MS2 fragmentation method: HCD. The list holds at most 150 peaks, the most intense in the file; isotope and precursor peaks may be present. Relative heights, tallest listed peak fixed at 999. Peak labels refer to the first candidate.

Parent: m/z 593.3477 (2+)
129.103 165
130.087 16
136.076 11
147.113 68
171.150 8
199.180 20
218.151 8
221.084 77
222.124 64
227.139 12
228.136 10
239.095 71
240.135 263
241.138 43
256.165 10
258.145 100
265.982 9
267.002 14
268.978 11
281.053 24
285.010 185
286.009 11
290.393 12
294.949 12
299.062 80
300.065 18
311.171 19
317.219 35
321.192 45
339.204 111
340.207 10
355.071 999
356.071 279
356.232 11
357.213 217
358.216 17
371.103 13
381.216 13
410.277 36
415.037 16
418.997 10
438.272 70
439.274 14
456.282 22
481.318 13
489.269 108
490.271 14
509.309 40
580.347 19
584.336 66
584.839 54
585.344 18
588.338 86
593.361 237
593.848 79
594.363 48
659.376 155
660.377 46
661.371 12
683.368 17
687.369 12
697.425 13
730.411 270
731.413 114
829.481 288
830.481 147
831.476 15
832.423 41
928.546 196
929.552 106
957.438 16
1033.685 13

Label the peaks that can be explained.
y1 (147.113); y3 (317.219); y5 (489.269); y6 (588.338); y7 (659.376); y8 (730.411); y9 (829.481); y10 (928.546); b2 (258.145); b3 (357.213); b4 (456.282); b7 (697.425); y1-H2O (129.103); y1-NH3 (130.087); b2-H2O (240.135); b3-H2O (339.204); b4-H2O (438.272); b5-H2O (509.309); b6-H2O (580.347); prec-H2O++ (584.336); internal AVG (228.136); b2-H2O iso1 (241.138); b3-H2O iso1 (340.207); b3 iso1 (358.216); b4-H2O iso1 (439.274); y5 iso1 (490.271); prec-H2O++ iso1 (584.839); prec-H2O++ iso2 (585.344); y7 iso1 (660.377); y8 iso1 (731.413); y9 iso1 (830.481); y10 iso1 (929.552)

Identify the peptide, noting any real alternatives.
(ac)-SKVVAAVGDAVK [98%]

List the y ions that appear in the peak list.
y1, y3, y5, y6, y7, y8, y9 and y10.

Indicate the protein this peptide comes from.
Hemoglobin subunit zeta (HBZ, P02008), residues 61 to 72.

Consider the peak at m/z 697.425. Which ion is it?
m/z 697.425 = b7; the first 7 residues (SKVVAAV), charge 1+.

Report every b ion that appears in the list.
b2, b3, b4 and b7.